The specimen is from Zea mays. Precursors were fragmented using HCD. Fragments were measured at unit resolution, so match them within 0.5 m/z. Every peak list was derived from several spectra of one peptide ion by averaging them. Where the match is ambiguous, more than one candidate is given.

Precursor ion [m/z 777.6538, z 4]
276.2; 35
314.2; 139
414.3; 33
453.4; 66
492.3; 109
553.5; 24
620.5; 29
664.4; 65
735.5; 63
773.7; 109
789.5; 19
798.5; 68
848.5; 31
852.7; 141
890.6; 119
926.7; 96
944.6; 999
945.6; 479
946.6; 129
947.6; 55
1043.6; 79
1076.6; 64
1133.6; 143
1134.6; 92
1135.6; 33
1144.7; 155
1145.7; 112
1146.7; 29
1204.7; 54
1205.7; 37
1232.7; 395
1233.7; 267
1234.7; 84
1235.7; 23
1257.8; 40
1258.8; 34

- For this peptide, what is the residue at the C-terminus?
  K, that is, lysine.

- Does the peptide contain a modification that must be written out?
  Nope.

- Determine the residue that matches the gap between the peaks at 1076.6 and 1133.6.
  A difference of 57.0 is observed; it matches glycine (G), residue mass 57.0.

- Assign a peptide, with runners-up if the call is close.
  FEHLHLLGEGVPTDASFLTVPLIESEEK (confidence 0.99)

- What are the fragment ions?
  276.2: y2+
414.3: b3+
492.3: y4+
664.4: b5+
852.7: b16++
890.6: b7+
944.6: y8+
945.6: y8+ isotope
947.6: b8+
1043.6: y9+
1076.6: b9+
1133.6: b10+
1134.6: b10+ isotope
1144.7: y10+
1145.7: y10+ isotope
1204.7: a11+
1232.7: b11+
1233.7: b11+ isotope
1257.8: y11+
1258.8: y11+ isotope

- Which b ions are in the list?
  b3, b5, b7, b8, b9, b10, b11 and b16.

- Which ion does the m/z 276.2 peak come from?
  Ion y2+ is the peak at m/z 276.2: the last 2 residues (EK), charge 1+.